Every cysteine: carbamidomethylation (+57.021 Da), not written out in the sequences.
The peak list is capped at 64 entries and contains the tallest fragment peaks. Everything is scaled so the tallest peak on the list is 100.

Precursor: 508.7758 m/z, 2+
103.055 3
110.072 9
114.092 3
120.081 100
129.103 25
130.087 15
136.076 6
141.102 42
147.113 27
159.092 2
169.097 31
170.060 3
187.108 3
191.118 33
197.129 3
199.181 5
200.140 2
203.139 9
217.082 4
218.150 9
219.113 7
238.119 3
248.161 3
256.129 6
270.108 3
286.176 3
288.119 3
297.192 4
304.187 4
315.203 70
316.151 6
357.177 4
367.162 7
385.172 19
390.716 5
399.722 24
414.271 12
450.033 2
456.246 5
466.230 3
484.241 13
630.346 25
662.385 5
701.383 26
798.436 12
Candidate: FAPASEVPAK (99%)
Modifications: none
Elemental formula: C47H73N11O14
Calculated mass: 1015.5338 Da
Mass error: +3.1 ppm
Matched intensity: 87%
Cleavages seen: 7 of 9
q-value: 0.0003
Termini: one end was not made by the enzyme
Stretches of unproven order: F1-A2, S5-E6
Fragment ions:
103.055 3 none
110.072 9 none
114.092 3 none
120.081 100 Imm-F
129.103 25 y1-H2O+
130.087 15 y1-NH3+
136.076 6 none
141.102 42 int(AP-CO)
147.113 27 y1+
159.092 2 none
169.097 31 int(AP)
170.060 3 none
187.108 3 none
191.118 33 a2+
197.129 3 int(VP)
199.181 5 none
200.140 2 y2-H2O+
203.139 9 none
217.082 4 int(SE)
218.150 9 y2+
219.113 7 b2+
238.119 3 int(PAS-H2O)
248.161 3 none
256.129 6 int(PAS)
270.108 3 int(ASE-H2O)
286.176 3 none
288.119 3 int(ASE)
297.192 4 y3-H2O+
304.187 4 none
315.203 70 y3+
316.151 6 int(SEV)
357.177 4 none
367.162 7 none
385.172 19 int(PASE)
390.716 5 y8-H2O++
399.722 24 y8++
414.271 12 y4+
450.033 2 none
456.246 5 none
466.230 3 none
484.241 13 int(PASEV)
630.346 25 y6+
662.385 5 none
701.383 26 y7+
798.436 12 y8+

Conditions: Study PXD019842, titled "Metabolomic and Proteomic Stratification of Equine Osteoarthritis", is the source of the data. This one is from Equus caballus. Sample details: material: synovial fluid; extract: ProteoMiner depleted. The digestion used trypsin. Mass spectrometer used: Q Exactive.